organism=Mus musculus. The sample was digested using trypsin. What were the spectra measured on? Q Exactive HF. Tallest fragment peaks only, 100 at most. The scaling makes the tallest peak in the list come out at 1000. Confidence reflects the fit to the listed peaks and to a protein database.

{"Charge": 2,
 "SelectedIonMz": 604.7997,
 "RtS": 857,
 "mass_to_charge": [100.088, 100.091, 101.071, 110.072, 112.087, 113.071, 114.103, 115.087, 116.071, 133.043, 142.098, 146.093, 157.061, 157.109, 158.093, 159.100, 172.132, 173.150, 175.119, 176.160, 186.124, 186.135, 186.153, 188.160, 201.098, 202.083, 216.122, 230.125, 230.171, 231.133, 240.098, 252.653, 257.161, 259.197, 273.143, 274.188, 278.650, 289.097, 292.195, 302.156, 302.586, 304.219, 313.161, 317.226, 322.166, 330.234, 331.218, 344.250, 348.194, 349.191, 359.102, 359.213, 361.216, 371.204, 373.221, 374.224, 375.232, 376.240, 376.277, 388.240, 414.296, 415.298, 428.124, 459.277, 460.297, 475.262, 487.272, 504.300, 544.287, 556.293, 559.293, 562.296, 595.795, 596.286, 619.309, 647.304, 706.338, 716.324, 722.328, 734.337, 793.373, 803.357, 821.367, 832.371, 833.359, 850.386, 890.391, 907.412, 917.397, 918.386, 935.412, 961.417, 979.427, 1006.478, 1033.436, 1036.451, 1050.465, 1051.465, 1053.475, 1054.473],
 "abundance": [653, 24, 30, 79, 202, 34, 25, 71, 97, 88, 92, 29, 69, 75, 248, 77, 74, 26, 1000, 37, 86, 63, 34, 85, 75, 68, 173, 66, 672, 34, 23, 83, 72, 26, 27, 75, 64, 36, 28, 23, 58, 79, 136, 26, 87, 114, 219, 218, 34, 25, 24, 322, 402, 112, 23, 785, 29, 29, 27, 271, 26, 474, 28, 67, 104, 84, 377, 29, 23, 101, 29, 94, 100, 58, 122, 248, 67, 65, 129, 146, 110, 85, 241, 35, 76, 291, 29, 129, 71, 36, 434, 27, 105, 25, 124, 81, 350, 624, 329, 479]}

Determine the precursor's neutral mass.
1207.585 Da = 2 × (m/z − 1.00728).

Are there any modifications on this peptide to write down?
Yes. Present: a TMT 6/10/11-plex tag on the N-terminus and carbamidomethylation on C3.

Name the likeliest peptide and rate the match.
#1 (tmt)-EQC(cam)SSNVR - near certain, 99%

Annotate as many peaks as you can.
175.119  y1
274.188  y2
475.262  y4
562.296  y5
722.328  y6
850.386  y7
359.213  b1
487.272  b2
647.304  b3
734.337  b4
821.367  b5
935.412  b6
157.109  y1-18
158.093  y1-17
257.161  y2-17
371.204  y3-17
544.287  y5-18
832.371  y7-18
833.359  y7-17
716.324  b4-18
803.357  b5-18
917.397  b6-18
918.386  b6-17
331.218  a1
459.277  a2
619.309  a3
706.338  a4
793.373  a5
907.412  a6
595.795  precursor-18^2
596.286  precursor-17^2
101.071  imm Q
112.087  imm R-17
133.043  imm C(cam)
230.171  intact tag

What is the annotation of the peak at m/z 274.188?
m/z 274.188 = y2; the last 2 residues (VR), charge 1+.

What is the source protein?
F-box only protein 40 (Fbxo40, P62932), residues 250 to 257.

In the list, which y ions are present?
y1, y2, y4, y5, y6 and y7.

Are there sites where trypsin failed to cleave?
None were missed.